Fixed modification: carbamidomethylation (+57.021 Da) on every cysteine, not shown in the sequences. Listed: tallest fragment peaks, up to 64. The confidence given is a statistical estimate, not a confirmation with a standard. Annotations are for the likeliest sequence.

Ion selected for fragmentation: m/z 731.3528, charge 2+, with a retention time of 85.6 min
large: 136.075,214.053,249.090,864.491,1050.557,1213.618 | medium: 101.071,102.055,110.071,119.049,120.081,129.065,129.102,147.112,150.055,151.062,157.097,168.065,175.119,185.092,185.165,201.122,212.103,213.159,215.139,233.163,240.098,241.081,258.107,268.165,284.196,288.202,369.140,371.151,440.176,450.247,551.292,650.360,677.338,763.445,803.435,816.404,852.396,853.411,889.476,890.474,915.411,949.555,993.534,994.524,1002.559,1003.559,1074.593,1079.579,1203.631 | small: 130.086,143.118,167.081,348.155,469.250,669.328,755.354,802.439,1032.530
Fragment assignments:
ion	m/z
y1 +R	175.119
y4 +GFA	450.247
y5 +T	551.292
y6 +V	650.360
y7 +L	763.445
y8 +T	864.491
y9 +E	993.534
y10 +G	1050.557
y11 +Y	1213.618
b2 +TM(ox)	249.090
b2-CH4SO	185.092
b3-CH4SO	348.155
internal LV-CO	185.165
internal VT	201.122
internal LV	213.159
internal TL	215.139
imm. E	102.055
imm. F	120.081
imm. Y	136.075
Putative peptide: TM(ox)YGETLVTGFAR
Match confidence: 0.99
Modified residues: oxidation on M2 | Elemental formula: C64H100N16O21S | Calculated monoisotopic mass: 1460.6970 Da | Precursor error: -4.0 ppm | Matched intensity: 49% | Bond coverage: 9 of 12 | Observed mass: 1460.691 Da

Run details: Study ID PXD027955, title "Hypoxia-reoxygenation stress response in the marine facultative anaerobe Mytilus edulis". Taxon: Mytilus edulis. The sample: material: digestive gland mitochondria; extract: phosphoprotein enrichment; treatment: hypoxia-reoxygenation (10 min anoxia, 15 min reoxygenation). enzyme=trypsin. Mass spectrometer used: Q Exactive.